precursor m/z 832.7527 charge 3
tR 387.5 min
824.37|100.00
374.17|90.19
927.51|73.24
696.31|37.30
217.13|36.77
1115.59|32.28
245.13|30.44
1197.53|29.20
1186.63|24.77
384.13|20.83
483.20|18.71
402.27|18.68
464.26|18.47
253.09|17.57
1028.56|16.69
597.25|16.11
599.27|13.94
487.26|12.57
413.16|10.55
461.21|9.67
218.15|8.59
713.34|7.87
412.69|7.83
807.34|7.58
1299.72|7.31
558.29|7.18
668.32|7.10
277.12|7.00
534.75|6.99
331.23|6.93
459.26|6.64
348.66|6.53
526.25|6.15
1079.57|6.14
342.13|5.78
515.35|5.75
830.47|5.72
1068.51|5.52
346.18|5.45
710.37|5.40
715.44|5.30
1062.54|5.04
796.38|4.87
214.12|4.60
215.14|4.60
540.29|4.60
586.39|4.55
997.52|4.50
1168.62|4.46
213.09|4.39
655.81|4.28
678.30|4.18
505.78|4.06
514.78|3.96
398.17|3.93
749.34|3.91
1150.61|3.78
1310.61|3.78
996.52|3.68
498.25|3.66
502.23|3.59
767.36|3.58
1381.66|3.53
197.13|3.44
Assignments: 824.37 b7; 374.17 int. PFE; 927.51 y9; 696.31 b6; 217.13 int. PF-CO; 1115.59 y11; 245.13 int. PF; 1197.53 b10; 1186.63 y12; 384.13 b3; 483.20 b4; 402.27 y4; 464.26 y9(2+); 253.09 b2; 1028.56 y10; 597.25 b5; 599.27 b10(2+); 487.26 int. PFEI; 461.21 b8(2+); 218.15 y2; 412.69 b7(2+); 807.34 b7-NH3; 1299.72 y13; 558.29 int. PFEIA; 668.32 a6; 277.12 int. FE; 534.75 b9(2+); 331.23 y3; 348.66 b6(2+); 526.25 int. PDEAI; 342.13 int. PDE; 515.35 y5; 715.44 y7; 796.38 a7; 214.12 int. VN; 586.39 y6; 1168.62 y12-H2O; 213.09 int. PD; 655.81 b11(2+); 678.30 b6-H2O; 505.78 y10-H2O(2+); 514.78 y10(2+); 1310.61 b11; 502.23 int. QPFE; 1381.66 b12
Ranking:
#1 DHMVNVQPFEIASTPDEAIALAK | 99%
PTMs: none
Precursor error: -0.1 ppm
Explained intensity: 89%
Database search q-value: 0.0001
From protein: Succinate--CoA ligase [GDP-forming] subunit beta, mitochondrial (TRIADDRAFT_55336, B3RUL6)
Residues: 47-69
Precursor neutral mass: 2495.236 Da
Stretches of unproven order: D1-H2, P15-D16, A22-K23

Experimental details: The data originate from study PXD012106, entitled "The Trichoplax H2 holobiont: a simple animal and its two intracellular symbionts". The sample is from Trichoplax sp. H2. Recorded for this sample: material: whole animals. The digest was prepared with trypsin. Data were collected with HCD fragmentation on Q Exactive.